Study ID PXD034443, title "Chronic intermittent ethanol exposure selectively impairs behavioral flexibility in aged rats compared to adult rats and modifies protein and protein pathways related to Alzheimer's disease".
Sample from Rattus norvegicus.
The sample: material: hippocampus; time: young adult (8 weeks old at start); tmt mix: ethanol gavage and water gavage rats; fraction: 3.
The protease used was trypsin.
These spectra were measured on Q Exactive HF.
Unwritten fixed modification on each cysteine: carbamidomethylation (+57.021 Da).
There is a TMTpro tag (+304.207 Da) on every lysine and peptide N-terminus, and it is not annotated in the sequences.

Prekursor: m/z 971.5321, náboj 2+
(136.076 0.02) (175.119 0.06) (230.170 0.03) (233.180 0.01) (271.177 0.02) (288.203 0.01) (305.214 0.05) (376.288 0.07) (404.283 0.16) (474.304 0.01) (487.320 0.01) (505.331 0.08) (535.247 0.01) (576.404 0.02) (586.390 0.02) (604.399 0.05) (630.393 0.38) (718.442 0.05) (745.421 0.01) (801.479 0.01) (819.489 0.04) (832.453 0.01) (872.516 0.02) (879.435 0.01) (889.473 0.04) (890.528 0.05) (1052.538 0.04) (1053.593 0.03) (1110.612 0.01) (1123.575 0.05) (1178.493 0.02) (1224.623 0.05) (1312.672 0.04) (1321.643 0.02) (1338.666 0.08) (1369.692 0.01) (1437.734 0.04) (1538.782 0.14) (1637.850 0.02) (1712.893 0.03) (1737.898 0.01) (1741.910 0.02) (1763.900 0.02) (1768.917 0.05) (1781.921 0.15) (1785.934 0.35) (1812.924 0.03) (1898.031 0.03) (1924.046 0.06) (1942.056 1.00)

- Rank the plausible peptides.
  VTVNTAYGSN(deam)GVSVLR
Certainty: very high

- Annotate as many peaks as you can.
  136.076: imm Y; 175.119: y(1); 271.177: y(2)-NH3; 288.203: y(2); 305.214: tag ion; 376.288: a(1); 404.283: b(1); 474.304: y(4); 487.320: b(2)-H2O; 505.331: b(2); 576.404: a(3); 586.390: b(3)-H2O; 604.399: b(3); 630.393: y(6); 718.442: b(4); 745.421: y(7); 801.479: b(5)-H2O; 819.489: b(5); 832.453: y(8); 872.516: b(6)-H2O; 889.473: y(9); 890.528: b(6); 1052.538: y(10); 1053.593: b(7); 1110.612: b(8); 1123.575: y(11); 1224.623: y(12); 1312.672: b(10); 1321.643: y(13)-NH3; 1338.666: y(13); 1369.692: b(11); 1437.734: y(14); 1538.782: y(15); 1942.056: p

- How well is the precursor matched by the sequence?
  The calculated m/z equals 971.5319; accordingly, the error equals +0.2 ppm.

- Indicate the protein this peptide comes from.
  Neuroplastin (Nptn, P97546), residues 87 to 102.

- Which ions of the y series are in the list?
  y1, y2, y4, y6, y7, y8, y9, y10, y11, y12, y13, y14 and y15.